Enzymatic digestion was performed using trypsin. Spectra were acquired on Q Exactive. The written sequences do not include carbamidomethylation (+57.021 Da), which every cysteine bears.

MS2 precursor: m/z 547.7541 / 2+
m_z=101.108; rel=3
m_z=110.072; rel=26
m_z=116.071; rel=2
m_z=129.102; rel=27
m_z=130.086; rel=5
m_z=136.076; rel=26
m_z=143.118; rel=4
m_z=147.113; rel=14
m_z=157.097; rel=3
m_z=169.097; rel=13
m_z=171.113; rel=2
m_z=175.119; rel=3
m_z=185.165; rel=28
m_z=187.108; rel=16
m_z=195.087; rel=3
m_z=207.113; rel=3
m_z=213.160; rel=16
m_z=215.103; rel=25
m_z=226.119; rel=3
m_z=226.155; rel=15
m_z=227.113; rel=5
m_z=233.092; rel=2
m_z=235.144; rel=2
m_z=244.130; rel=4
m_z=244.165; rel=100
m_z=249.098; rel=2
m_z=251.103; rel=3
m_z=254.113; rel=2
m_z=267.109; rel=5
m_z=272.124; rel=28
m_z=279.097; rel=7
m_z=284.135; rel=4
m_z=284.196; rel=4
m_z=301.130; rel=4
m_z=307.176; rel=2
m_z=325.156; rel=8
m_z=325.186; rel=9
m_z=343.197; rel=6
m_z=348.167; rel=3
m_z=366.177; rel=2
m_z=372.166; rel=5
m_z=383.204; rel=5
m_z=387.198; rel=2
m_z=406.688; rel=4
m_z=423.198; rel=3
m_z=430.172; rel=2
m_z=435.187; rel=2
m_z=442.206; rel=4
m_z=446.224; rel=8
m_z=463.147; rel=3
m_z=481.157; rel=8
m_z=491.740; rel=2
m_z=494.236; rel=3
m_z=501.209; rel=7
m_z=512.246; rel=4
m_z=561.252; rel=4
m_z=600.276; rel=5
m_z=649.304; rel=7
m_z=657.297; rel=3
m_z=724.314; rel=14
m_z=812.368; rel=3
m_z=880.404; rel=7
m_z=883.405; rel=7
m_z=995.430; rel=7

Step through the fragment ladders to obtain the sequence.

The uncharged mass of the precursor at m/z 547.7541 (2+) is 1093.494 Da.

Stepping through the y ions from the C-terminus, beginning from water plus a proton (19.018):
y1 147.113: +128.095 = K
y2 244.165: +97.052 = P
y4 446.224: +202.059 = a gap (could be A + M, or D + S, in either order)
y5 561.252: +115.028 = D
y6 724.314: +163.062 = Y
y ion 880.404: +156.090 = a gap (could be R, or G + V, in either order)
y ion 995.430: +115.026 = D
End of the y ladder to MH+: 99.07 = V

Starting from a proton (1.007), the b series reads from the N-terminus:
b2 215.103: +214.096 = a gap (could be D + V, in either order)
b3 272.124: +57.021 = G

Between the cleavages of b 272.124 and y 724.314, by the precursor mass: 99.07 = V

Combined: VDGVYD[gap 202.059]PK. These steps give only the mass of each gap.

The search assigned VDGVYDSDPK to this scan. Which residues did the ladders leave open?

202.059: SD, 202.059 by calculation
Calculated mass 1093.493 Da; observed 1093.494 Da.

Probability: 99%
Assigned peaks:
imm(K) 101.108
y1-H2O 129.102
y1-NH3 130.086
imm(Y) 136.076
y1 147.113
GV internal 157.097
a2 187.108
b2 215.103
y2-H2O 226.155
a3 244.130
y2 244.165
YD-CO internal 251.103
b3-H2O 254.113
b3 272.124
YD internal 279.097
DGVY internal 435.187
y4 446.224
YDSD internal 481.157
y5 561.252
y6 724.314
y8 880.404
y9 995.430